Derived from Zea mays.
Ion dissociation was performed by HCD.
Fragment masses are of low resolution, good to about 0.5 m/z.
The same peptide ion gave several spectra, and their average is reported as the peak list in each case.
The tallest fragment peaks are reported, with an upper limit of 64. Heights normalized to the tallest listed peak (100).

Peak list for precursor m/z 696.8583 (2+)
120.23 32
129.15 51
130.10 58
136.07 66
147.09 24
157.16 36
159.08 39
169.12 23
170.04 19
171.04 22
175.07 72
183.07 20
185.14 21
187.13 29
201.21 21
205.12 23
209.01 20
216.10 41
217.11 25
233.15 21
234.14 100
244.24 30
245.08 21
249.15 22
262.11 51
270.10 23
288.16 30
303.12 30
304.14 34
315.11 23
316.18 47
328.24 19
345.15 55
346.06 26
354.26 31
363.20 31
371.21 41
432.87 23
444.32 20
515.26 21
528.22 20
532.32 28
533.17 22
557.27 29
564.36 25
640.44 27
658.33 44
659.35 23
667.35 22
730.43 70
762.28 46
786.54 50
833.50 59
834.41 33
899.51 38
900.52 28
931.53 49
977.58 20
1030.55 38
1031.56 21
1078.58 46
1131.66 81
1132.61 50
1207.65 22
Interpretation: NFTMLQTWPVR
Posterior probability: 99%
Modified residues: none
Molecular formula: C64H97N17O16S
Calculated mass: 1391.7020 Da
Intensity explained: 37%
Stretches of unproven order: N1-F2, P9-V10
Ions assigned:
immonium F 120.23
y1-H2O 157.16
immonium W 159.08
y1 175.07
a2 234.14
b2 262.11
b3-H2O 345.15
b3 363.20
y3 371.21
y4 557.27
y5 658.33
y5 isotope 659.35
y6 786.54
y7 899.51
y8 1030.55
y8 isotope 1031.56
y9 1131.66
y9 isotope 1132.61